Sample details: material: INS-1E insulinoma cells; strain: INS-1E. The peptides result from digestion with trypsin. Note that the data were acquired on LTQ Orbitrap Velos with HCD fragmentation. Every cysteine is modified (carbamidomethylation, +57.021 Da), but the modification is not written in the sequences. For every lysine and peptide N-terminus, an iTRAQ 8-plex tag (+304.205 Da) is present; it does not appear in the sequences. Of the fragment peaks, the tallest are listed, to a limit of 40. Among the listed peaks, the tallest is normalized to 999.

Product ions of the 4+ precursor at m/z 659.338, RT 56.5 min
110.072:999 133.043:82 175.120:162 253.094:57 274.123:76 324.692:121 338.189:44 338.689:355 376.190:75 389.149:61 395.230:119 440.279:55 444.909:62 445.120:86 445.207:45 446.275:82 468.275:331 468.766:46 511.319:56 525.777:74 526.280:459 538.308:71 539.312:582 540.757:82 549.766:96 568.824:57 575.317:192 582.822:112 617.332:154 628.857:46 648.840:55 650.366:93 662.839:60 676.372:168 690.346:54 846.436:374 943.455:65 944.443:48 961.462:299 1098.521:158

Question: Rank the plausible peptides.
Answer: YAHLFDLCLVHN(+0.98)GVDETLGR
Match probability: 0.99

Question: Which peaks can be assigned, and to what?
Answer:
| m/z | ion |
|---|---|
| 110.072 | imm H |
| 133.043 | imm C(cam) |
| 175.120 | y1 |
| 253.094 | int. HN(+0.98) |
| 274.123 | int. LC |
| 338.689 | b3^2 |
| 376.190 | int. LFD |
| 389.149 | int. DLC |
| 395.230 | b4^2 |
| 440.279 | a1 |
| 446.275 | y4 |
| 468.275 | b1 |
| 468.766 | b5^2 |
| 511.319 | a2 |
| 526.280 | b6^2 |
| 539.312 | b2 |
| 540.757 | y10-H2O^2 |
| 549.766 | y10^2 |
| 575.317 | y5 |
| 582.822 | b7^2 |
| 662.839 | b8^2 |
| 676.372 | b3 |
| 690.346 | y6 |
| 846.436 | y8 |
| 943.455 | y9-H2O |
| 944.443 | y9-NH3 |
| 961.462 | y9 |
| 1098.521 | y10 |

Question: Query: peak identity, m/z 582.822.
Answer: The annotation at m/z 582.822 is b7^2, which stands for the first 7 residues (YAHLFDL), charge 2+.